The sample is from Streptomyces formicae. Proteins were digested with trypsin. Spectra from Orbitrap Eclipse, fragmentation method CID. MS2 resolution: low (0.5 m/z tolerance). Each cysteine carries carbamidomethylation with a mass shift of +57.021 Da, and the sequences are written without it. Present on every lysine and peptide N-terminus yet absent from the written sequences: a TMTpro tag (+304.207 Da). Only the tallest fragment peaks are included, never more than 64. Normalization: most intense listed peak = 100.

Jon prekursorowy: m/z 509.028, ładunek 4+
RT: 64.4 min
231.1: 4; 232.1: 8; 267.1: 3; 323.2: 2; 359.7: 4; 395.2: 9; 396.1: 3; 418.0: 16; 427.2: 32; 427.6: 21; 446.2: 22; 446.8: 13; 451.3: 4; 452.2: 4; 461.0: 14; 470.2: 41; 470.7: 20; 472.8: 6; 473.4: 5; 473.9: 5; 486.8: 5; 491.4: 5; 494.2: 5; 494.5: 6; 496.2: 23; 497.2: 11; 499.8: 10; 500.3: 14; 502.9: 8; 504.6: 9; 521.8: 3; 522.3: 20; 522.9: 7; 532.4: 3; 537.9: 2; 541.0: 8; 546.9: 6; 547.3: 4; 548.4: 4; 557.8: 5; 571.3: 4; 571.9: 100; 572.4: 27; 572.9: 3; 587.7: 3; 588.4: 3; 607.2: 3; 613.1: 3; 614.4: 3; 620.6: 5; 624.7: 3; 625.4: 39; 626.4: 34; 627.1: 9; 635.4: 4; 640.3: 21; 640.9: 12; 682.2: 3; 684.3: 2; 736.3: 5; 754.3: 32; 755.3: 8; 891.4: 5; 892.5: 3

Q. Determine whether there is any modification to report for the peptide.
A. No.

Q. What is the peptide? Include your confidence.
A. RPLSWVVHEETYGR
Probability correct: 99%

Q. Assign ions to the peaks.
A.
y2 232.1
y3 395.2
y3 M+1 396.1
b8^3+ 427.2
y7^2+ 446.2
b9^3+ 470.2
y4 496.2
prec-18^4+ 504.6
b6^2+ 522.3
b7^2+ 571.9
y5 625.4
b8^2+ 640.3
y6-18 736.3
y6 754.3
y6 M+1 755.3
y7 891.4

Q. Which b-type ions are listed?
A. b6, b7, b8 and b9.

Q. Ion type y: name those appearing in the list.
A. y2, y3, y4, y5, y6 and y7.

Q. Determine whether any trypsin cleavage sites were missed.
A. No site was missed.